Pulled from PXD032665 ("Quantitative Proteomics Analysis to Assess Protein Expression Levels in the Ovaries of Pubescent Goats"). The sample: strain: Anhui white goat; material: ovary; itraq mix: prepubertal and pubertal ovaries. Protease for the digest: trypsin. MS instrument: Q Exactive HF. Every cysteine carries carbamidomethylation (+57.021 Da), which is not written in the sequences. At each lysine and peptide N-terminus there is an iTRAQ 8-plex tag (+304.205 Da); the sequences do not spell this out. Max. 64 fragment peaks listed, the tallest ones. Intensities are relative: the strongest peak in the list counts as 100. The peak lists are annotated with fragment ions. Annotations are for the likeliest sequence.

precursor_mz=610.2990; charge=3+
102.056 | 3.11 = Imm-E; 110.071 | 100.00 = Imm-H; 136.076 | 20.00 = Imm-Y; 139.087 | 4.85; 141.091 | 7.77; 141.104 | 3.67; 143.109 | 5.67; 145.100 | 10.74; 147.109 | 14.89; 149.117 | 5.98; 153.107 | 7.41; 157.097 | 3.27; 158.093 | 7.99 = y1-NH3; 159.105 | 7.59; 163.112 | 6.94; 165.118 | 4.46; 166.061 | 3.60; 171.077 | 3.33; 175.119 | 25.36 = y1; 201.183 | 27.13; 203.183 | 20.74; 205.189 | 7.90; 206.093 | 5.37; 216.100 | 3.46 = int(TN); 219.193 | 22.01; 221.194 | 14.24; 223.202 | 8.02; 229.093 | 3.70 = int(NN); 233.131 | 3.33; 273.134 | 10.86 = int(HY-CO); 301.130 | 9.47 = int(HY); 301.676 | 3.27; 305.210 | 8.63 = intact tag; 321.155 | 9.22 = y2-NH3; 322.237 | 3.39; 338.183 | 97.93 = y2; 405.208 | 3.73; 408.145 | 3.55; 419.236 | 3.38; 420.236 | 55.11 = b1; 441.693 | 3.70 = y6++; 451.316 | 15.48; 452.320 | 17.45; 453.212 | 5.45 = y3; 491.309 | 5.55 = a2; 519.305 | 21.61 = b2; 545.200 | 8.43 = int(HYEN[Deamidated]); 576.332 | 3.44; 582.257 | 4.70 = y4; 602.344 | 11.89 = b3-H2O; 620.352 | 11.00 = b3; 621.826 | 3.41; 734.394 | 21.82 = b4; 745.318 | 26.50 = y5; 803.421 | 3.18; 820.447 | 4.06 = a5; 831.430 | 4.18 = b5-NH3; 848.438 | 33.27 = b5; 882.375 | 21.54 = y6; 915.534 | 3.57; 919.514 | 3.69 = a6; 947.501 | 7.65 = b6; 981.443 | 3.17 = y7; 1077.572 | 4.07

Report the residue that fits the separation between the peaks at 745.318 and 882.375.
The difference is 137.057, which corresponds to histidine (H), residue mass 137.059.

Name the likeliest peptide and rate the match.
DVTNNVHYEN[Deamidated]YR
Estimated confidence: very high, 99%

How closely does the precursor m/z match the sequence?
Computed m/z 610.2971, giving +3.1 ppm error.

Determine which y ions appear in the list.
y1, y2, y3, y4, y5, y6 and y7.